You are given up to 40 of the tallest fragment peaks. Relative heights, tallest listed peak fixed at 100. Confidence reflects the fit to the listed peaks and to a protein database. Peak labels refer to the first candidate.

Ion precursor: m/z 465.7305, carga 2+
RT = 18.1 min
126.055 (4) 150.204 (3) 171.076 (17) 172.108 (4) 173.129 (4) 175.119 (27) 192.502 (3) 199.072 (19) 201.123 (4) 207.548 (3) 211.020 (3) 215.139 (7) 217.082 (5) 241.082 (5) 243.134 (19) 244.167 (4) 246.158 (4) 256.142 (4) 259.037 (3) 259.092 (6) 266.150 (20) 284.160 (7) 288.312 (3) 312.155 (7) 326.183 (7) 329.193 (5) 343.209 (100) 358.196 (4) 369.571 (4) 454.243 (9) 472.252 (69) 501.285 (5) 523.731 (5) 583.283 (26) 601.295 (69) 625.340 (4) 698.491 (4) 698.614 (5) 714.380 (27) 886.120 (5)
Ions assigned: 175.119 = y1 | 246.158 = y2 | 343.209 = y3 | 472.252 = y4 | 601.295 = y5 | 714.380 = y6 | 217.082 = b2 | 326.183 = y3-NH3 | 454.243 = y4-H2O | 583.283 = y5-H2O | 199.072 = b2-H2O | 312.155 = b3-H2O | 173.129 = int SL-CO | 201.123 = int SL | 215.139 = int LE-CO | 241.082 = int EE-H2O | 243.134 = int LE | 259.092 = int EE
Top candidate: ESLEEPAR - very strong, 99%
Chemical formula: C38H63N11O16 | Calculated monoisotopic mass: 929.4454 Da | Mass error: +1.1 ppm | Intensity explained: 77% | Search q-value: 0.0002 | Protein's organism: Candidatus Thiodictyon

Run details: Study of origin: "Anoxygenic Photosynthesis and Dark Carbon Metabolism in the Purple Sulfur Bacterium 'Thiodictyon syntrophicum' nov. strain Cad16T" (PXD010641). Sample: Candidatus Thiodictyon syntrophicum str. Cad16. Recorded for this sample: strain: Cad16T; genome: GCA_002813775.1; material: cells from in situ dialysis bag culture; medium: autotrophic Pfennig's medium II; setting: Lake Cadagno chemocline, in situ. The enzyme used for digestion was trypsin. How were the spectra acquired? On Q Exactive, using HCD.